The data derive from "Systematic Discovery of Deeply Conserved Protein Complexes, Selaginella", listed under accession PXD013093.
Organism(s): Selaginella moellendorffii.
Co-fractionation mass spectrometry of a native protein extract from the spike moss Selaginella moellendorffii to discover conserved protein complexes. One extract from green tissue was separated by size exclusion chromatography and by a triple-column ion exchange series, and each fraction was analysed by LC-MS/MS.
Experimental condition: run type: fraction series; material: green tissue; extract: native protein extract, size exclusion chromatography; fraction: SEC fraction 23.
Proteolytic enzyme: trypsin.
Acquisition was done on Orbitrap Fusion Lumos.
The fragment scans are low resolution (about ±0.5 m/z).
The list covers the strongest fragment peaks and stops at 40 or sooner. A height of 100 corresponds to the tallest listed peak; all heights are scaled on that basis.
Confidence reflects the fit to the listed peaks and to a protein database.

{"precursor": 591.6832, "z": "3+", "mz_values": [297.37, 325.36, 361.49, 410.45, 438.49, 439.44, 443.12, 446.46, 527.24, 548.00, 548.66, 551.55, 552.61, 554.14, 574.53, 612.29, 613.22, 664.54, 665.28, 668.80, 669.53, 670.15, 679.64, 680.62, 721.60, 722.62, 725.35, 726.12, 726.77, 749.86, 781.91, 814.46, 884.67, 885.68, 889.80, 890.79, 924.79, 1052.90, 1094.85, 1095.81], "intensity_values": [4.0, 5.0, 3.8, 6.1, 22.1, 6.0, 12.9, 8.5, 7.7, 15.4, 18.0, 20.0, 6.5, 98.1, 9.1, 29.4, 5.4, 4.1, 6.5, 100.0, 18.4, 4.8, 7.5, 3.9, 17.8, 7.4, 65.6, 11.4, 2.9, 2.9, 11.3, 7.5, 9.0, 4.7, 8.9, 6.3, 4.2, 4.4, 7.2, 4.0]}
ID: GGPLLLKPIYFQGLEK
Estimated probability: 99%
Modified residues: none
Error: +2.3 ppm
Explained intensity: 87%
Backbone bonds with an ion: 11 of 15
Source protein: Peptidase M20 dimerisation domain-containing protein (SELMODRAFT_114521, D8SDD4)
Position in protein: 52-67
Species: Selaginella moellendorffii
Precursor neutral mass: 1772.028 Da
Specificity: one end was not made by the enzyme
Order not shown by the fragments: P8-I9, G13-L14, E15-K16
Peaks accounted for:
ion	m/z
a4+	297.37
b4+	325.36
y6++	361.49
a5+	410.45
b5+	438.49
b5+ isotope	439.44
y7++	443.12
y4+	446.46
b10++	527.24
y9++	548.00
b6+	551.55
b6+ isotope	552.61
y14+++	554.14
y5+	574.53
y10++	612.29
b12++	664.54
y11++	668.80
b7+	679.64
b7+ isotope	680.62
y6+	721.60
y6+ isotope	722.62
y12++	725.35
b14++	749.86
y13++	781.91
y7+	884.67
y7+ isotope	885.68
b9+	889.80
b9+ isotope	890.79
b10+	1052.90
y9+	1094.85
y9+ isotope	1095.81